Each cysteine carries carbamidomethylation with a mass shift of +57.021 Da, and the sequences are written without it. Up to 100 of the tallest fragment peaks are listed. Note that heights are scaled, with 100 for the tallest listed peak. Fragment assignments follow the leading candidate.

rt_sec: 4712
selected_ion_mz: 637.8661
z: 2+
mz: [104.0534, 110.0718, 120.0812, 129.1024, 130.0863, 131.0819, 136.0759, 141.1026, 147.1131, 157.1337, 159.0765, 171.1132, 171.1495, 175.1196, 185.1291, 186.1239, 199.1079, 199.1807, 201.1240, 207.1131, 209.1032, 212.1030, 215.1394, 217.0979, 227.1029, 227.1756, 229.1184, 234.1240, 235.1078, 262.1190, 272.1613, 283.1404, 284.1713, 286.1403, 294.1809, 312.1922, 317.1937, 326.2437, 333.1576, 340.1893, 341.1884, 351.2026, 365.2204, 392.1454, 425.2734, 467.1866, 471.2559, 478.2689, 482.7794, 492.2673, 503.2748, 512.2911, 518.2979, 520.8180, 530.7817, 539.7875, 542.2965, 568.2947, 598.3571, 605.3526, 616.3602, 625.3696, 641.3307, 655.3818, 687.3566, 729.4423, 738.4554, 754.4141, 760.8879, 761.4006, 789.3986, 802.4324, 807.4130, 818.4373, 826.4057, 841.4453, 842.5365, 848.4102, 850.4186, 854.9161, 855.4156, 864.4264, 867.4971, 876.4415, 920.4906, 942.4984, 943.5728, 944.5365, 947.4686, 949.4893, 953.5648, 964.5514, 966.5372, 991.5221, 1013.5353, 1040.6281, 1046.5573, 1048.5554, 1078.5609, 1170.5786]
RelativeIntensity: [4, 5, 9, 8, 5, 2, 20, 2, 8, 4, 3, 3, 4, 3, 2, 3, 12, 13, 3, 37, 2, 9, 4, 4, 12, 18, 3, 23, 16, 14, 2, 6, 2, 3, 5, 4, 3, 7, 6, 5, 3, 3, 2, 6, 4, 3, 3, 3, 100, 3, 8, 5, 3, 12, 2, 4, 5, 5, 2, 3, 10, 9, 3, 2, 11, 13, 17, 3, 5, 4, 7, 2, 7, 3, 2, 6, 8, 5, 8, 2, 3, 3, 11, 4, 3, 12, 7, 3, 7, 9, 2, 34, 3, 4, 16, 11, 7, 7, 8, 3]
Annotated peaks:
175.1196 → y1 +R
317.1937 → y3 +AA
503.2748 → y4 +W
616.3602 → y5 +L
729.4423 → y6 +L
365.2204 → y6++
842.5365 → y7 +I
943.5728 → y8 +T
1040.6281 → y9 +P
520.8180 → y9++
235.1078 → b2 +YA
217.0979 → b2-H2O
207.1131 → a2
294.1809 → internal PTI-H2O
312.1922 → internal PTI
136.0759 → immonium Y
Candidate: YAPTILLWAAR, 0.99
Theoretical neutral mass: 1273.7183 Da | Precursor mass error: -0.5 ppm | Explained intensity: 21% | Cleavages seen: 8 of 10 | Source protein: Alpha-fetoprotein (AFP, P02771) | Measured neutral mass: 1273.718 Da | Stretches of unproven order: Y1-A2

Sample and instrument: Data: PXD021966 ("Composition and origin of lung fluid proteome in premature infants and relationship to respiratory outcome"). Sample from Homo sapiens. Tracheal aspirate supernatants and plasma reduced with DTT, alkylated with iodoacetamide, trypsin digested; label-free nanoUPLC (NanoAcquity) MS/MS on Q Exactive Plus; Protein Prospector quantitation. Sample conditions: material: tracheal aspirate; clinical group: intubated premature infant with lung injury. The enzyme used for digestion was trypsin. Frag. method: HCD.